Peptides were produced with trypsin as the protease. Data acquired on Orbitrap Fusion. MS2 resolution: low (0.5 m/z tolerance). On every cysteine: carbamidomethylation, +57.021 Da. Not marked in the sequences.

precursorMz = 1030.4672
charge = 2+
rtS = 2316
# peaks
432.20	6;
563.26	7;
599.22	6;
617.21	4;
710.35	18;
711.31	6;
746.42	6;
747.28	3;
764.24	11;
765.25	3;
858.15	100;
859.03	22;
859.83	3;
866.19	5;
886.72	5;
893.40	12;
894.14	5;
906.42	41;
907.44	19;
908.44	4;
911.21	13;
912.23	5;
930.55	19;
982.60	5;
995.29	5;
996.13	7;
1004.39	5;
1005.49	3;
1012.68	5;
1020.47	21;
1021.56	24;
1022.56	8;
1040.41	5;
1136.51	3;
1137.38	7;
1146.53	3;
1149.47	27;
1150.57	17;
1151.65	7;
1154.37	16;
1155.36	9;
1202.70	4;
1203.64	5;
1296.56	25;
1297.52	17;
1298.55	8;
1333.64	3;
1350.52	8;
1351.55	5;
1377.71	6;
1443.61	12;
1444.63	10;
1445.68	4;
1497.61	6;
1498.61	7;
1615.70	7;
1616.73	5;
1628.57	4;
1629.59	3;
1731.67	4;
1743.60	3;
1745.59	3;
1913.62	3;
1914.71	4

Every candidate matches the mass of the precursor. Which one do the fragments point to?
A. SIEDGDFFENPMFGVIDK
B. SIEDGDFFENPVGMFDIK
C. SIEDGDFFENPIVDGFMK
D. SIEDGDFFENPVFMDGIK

Option D. Count of matched b and y ions: 14 for A, 16 for B, 14 for C and 21 for D.

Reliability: 0.99
Matched peaks: {"y8": 906.42, "y10": 1149.47, "y11": 1296.56, "prec-H2O++": 1021.56, "y9": 1020.47, "y8 M+1": 907.44, "y16++": 930.55, "y6": 710.35, "y10 M+1": 1150.57, "y11 M+1": 1297.52, "b10": 1154.37, "b8": 911.21, "b8-H2O": 893.40, "y12": 1443.61, "b7": 764.24, "y12 M+1": 1444.63, "b10 M+1": 1155.36, "b12": 1350.52, "y5": 563.26, "b10-NH3": 1137.38, "b13 M+1": 1498.61, "y14": 1615.70, "b6-H2O": 599.22, "y6 M+1": 711.31, "b13": 1497.61, "y4": 432.20, "y14 M+1": 1616.73, "b8 M+1": 912.23, "b12 M+1": 1351.55, "b9": 1040.41, "b14": 1628.57, "b6": 617.21, "b7 M+1": 765.25, "b12-NH3": 1333.64, "b10-H2O": 1136.51, "b15": 1743.60, "b17": 1913.62, "b14 M+1": 1629.59}